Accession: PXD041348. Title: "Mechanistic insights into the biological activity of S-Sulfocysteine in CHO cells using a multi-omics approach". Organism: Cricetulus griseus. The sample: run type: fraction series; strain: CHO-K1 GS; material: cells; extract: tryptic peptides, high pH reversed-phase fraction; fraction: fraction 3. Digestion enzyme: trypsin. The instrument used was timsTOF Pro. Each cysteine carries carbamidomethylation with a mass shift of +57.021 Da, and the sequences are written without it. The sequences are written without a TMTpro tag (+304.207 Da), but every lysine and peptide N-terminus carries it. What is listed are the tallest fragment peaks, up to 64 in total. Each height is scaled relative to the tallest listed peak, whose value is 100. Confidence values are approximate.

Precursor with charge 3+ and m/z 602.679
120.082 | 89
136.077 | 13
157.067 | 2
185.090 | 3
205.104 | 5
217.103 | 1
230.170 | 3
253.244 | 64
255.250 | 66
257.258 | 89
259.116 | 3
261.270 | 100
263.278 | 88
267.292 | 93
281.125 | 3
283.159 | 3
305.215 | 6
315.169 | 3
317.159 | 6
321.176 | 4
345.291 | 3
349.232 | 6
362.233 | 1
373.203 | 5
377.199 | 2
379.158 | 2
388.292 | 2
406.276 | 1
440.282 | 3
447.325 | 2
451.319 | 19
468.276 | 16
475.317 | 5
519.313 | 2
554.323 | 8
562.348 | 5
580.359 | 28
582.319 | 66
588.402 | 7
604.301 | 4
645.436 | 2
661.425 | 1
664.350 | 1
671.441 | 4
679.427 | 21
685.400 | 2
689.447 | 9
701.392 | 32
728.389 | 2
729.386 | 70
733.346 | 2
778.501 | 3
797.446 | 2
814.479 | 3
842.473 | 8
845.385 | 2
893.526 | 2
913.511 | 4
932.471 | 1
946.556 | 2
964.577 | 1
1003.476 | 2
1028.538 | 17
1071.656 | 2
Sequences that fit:
1) YNFIADVVEK, secure
Modified residues: only the fixed ones; Order taken from the database: none
Ions assigned:
451.319 y1
580.359 y2
679.427 y3
778.501 y4
893.526 y5
468.276 b1
582.319 b2
729.386 b3
842.473 b4
913.511 b5
1028.538 b6
562.348 y2-H2O
661.425 y3-H2O
946.556 y6-H2O
440.282 a1
554.323 a2
701.392 a3
814.479 a4
120.082 imm F
136.077 imm Y
305.215 whole tag
Probable second peptide in the scan: GLITIAAQELSDNR [z=3] - b2 475.317, b3 588.402, y5 604.301, b4 689.447, y6 733.346, y9 1003.476